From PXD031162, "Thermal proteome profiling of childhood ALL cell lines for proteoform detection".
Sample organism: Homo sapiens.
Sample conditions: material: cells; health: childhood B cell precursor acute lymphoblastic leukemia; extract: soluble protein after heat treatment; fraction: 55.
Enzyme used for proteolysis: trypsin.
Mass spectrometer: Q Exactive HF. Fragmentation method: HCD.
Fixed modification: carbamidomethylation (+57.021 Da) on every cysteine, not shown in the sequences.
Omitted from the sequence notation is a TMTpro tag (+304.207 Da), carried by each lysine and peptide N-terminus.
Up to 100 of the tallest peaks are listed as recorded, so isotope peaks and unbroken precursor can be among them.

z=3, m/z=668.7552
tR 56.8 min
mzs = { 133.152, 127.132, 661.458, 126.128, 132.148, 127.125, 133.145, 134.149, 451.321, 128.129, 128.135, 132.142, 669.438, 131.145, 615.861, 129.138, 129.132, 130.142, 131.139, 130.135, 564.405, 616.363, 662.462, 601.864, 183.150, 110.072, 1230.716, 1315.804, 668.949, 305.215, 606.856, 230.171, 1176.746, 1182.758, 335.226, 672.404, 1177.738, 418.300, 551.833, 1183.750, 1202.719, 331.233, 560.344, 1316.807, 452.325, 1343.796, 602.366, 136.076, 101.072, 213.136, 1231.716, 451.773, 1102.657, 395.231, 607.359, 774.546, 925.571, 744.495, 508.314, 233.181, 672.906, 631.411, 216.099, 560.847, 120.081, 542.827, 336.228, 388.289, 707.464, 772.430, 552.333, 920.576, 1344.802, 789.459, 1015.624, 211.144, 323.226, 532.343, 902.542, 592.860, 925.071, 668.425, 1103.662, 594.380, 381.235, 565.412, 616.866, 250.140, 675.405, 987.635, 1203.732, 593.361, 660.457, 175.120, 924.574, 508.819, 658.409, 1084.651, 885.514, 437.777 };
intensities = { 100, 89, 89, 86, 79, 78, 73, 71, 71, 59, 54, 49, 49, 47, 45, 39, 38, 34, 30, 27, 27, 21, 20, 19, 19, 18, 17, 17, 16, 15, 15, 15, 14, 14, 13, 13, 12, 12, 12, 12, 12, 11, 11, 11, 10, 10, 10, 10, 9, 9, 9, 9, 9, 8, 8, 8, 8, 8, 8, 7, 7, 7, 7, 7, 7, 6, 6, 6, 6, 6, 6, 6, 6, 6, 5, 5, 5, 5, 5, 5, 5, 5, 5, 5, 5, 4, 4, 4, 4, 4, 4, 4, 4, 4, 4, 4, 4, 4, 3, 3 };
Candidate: RAQEILSQLPIK [firm]
Modifications: only the fixed ones; Monoisotopic mass: 2003.2388 Da; Precursor error: +2.5 ppm; Share of listed intensity explained: 81%; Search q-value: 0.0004; Organism: Homo sapiens; Measured neutral mass: 2003.244 Da
Identified fragments:
451.32 y1
564.41 y2
661.46 y3
331.23 y3++
774.55 y4
789.46 b4
395.23 b4++
902.54 b5
451.77 b5++
1015.62 b6
508.31 b6++
1102.66 b7
551.83 b7++
1230.72 b8
615.86 b8++
1343.80 b9
672.40 b9++
772.43 b4-NH3
885.51 b5-NH3
1084.65 b7-H2O
542.83 b7-H2O++
606.86 b8-H2O++
987.64 a6
1202.72 a8
1315.80 a9
183.15 LP-CO internal
211.14 LP internal
216.10 SQ internal
101.07 immonium Q
305.22 cleaved tag
126.13 tag reporter
127.13 tag reporter
127.13 tag reporter
128.13 tag reporter
128.14 tag reporter
129.13 tag reporter
129.14 tag reporter
130.14 tag reporter
130.14 tag reporter
131.14 tag reporter
131.15 tag reporter
132.14 tag reporter
132.15 tag reporter
133.15 tag reporter
133.15 tag reporter
134.15 tag reporter
452.33 y1 isotope
508.82 b6++ isotope
552.33 b7++ isotope
565.41 y2 isotope
607.36 b8-H2O++ isotope
616.36 b8++ isotope
616.87 b8++ 2nd isotope
662.46 y3 isotope
672.91 b9++ isotope
1103.66 b7 isotope
1203.73 a8 isotope
1231.72 b8 isotope
1316.81 a9 isotope
1344.80 b9 isotope